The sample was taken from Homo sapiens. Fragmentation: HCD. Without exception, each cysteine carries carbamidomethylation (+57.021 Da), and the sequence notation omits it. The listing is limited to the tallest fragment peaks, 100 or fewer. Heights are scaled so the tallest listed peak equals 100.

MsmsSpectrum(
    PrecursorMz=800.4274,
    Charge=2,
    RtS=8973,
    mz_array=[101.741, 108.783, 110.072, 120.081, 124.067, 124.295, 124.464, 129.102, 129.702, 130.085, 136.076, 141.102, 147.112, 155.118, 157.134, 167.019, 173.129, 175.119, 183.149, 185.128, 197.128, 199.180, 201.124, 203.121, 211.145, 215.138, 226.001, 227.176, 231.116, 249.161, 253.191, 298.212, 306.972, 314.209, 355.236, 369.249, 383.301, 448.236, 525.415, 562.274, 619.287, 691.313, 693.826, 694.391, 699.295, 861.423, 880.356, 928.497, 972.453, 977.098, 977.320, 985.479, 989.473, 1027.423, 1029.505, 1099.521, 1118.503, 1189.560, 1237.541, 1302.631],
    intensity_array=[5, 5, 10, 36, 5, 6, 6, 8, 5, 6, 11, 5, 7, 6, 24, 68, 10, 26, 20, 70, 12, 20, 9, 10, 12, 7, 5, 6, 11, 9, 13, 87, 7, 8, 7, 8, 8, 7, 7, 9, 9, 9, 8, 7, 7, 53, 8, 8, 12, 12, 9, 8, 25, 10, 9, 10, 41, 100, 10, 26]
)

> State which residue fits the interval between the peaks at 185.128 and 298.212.
The two peaks differ by 113.084; this matches leucine or isoleucine (L/I), residue mass 113.084.

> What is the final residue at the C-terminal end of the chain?
R, that is, arginine.

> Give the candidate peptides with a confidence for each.
LALIAEQGLENSWR, near certain, 99%

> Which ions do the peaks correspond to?
y1 175.119
y3 448.236
y4 562.274
y5 691.313
y7 861.423
y8 989.473
y10 1189.560
y11 1302.631
b2 185.128
b3 298.212
y8-NH3 972.453
a2 157.134
LI-CO internal 199.180
LI internal 227.176
ALIA internal 369.249

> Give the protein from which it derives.
Alanine--glyoxylate aminotransferase (AGXT, P21549), residues 276 to 289.